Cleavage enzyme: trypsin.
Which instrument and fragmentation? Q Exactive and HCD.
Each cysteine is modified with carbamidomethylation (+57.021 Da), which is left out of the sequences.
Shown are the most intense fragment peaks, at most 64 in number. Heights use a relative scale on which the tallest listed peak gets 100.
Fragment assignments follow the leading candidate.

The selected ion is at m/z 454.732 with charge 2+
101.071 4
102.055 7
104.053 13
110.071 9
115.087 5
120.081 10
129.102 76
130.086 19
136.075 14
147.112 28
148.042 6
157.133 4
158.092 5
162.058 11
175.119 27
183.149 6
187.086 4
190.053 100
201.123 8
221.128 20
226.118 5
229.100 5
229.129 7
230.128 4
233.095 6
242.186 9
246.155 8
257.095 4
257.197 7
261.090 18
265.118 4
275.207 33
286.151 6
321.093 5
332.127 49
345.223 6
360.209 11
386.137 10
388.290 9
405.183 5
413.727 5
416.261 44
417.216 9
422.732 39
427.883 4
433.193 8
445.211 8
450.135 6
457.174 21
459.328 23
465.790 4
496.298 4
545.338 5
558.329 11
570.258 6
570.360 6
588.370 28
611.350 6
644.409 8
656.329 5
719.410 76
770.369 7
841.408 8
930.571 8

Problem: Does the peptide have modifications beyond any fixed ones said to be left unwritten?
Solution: Yes, the peptide is modified: acetylation on the N-terminus and oxidation on M1.

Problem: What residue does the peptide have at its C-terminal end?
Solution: That is lysine (K).

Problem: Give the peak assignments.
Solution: 147.112 y1; 275.207 y2; 388.290 y3; 459.328 y4; 588.370 y5; 719.410 y6; 360.209 y6^2+; 190.053 b1; 321.093 b2; 450.135 b3; 129.102 y1-18; 130.086 y1-17; 257.197 y2-18; 570.360 y5-18; 257.095 b2-64; 386.137 b3-64; 457.174 b4-64; 570.258 b5-64; 162.058 a1; 422.732 precursor-64^2+; 332.127 internal-MEA; 445.211 internal-MEAI; 102.055 imm. E; 104.053 imm. M

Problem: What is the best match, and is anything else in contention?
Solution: [+42.0106]-M[+15.9949]MEAIKK (0.99)

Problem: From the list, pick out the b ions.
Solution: b1, b2 and b3.

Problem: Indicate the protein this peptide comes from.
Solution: Tropomyosin alpha-3 chain (TPM3, P06753), residues 1 to 7.

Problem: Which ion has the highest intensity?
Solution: m/z 190.053, ion b1, the first residue (M), charge 1+.